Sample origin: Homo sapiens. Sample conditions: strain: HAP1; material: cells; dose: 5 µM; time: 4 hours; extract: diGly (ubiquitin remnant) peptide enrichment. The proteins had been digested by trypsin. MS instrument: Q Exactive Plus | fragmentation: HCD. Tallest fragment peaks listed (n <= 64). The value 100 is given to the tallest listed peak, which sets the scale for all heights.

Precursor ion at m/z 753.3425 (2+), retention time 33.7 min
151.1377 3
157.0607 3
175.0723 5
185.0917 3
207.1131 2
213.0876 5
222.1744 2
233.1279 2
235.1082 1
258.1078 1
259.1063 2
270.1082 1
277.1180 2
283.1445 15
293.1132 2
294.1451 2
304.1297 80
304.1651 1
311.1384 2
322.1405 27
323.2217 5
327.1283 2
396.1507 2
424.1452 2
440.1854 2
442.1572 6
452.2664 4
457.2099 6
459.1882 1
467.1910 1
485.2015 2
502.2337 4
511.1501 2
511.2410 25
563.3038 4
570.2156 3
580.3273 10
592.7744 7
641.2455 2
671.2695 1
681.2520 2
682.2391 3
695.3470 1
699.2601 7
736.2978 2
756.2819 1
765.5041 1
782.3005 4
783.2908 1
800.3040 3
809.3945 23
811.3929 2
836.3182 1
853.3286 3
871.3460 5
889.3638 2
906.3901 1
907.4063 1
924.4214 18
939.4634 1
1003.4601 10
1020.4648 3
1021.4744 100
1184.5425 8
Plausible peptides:
1. SSFYPDGGDQETAK[+4.0251] | almost certain
PTMs: a SILAC label on K14
Elemental formula: C64H88[2H]4N16O26
Error: +5.6 ppm
Intensity explained: 86%
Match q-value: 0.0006
Protein's organism: Homo sapiens
Precursor neutral mass: 1504.670 Da
Order taken from the database: none
Assignments: 1021.4744 -> y10, 304.1297 -> b3-H2O, 322.1405 -> b3, 511.2410 -> y10²⁺, 809.3945 -> y8, 924.4214 -> y9, 283.1445 -> internal FY-CO, 1003.4601 -> y10-H2O, 580.3273 -> y5, 1184.5425 -> y11, 592.7744 -> y11²⁺, 442.1572 -> internal PDGGD, 457.2099 -> a4, 175.0723 -> b2, 213.0876 -> internal PD, 323.2217 -> y3, 452.2664 -> y4, 502.2337 -> y10-H2O²⁺, 563.3038 -> y5-NH3, 570.2156 -> internal PDGGDQ, 151.1377 -> y1, 185.0917 -> internal PD-CO, 157.0607 -> b2-H2O, 222.1744 -> y2, 485.2015 -> b4, 294.1451 -> a3, 311.1384 -> internal FY, 207.1131 -> internal SF-CO, 736.2978 -> b7-H2O, 327.1283 -> internal PDGG, 695.3470 -> y6, 235.1082 -> internal SF, 258.1078 -> internal QE, 270.1082 -> internal PDG, 907.4063 -> y9-NH3, 467.1910 -> b4-H2O